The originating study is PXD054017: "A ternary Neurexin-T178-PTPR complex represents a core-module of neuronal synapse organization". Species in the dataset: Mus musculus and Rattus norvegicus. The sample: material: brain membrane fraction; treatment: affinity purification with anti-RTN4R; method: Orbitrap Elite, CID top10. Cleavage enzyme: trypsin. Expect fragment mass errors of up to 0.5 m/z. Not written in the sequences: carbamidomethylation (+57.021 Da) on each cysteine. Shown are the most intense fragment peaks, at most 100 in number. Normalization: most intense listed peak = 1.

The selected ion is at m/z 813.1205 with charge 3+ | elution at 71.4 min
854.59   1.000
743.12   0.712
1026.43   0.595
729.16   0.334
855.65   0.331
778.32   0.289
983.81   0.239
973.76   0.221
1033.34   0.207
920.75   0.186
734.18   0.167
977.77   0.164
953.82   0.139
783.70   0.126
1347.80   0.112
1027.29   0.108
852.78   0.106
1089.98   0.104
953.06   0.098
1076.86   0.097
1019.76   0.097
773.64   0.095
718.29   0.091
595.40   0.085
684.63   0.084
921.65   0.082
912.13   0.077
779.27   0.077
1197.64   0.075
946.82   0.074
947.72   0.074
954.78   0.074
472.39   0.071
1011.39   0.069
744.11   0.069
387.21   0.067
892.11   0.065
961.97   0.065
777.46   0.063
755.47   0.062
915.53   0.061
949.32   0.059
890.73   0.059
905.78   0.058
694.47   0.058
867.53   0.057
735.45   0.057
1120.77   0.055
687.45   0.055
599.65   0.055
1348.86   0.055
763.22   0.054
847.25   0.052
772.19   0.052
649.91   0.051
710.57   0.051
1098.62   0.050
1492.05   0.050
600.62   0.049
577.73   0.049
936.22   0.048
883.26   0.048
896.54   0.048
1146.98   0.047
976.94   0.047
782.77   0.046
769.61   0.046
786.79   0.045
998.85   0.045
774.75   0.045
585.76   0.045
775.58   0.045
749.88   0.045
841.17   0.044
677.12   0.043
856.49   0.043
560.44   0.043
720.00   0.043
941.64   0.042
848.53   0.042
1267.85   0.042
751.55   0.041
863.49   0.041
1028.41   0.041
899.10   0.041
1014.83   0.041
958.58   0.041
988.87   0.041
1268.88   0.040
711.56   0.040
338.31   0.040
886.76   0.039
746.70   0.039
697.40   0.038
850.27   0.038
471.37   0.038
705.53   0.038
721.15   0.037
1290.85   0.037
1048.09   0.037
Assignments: 472.39 is y4, 854.59 is y8, 953.82 is y9, 852.78 is y16++, 977.77 is y18++, 1026.43 is y19++, 684.63 is y19+++, 1076.86 is y20++, 718.29 is y20+++, 387.21 is b4, 1290.85 is b12, 1347.80 is b13, 743.12 is b14++, 841.17 is b16++, 983.81 is b19++, 1033.34 is b20++, 1089.98 is b21++, 783.70 is b15-H2O++, 734.18 is b14-H2O++ or b7, 855.65 is y8 isotope, 954.78 is y9 isotope, 1348.86 is b13 isotope
What it could be:
  [Formyl]-SGLTPLHLVSQEGHVPVADVLIK 70%
  S[Formyl]GLTPLHLVSQEGHVPVADVLIK 10%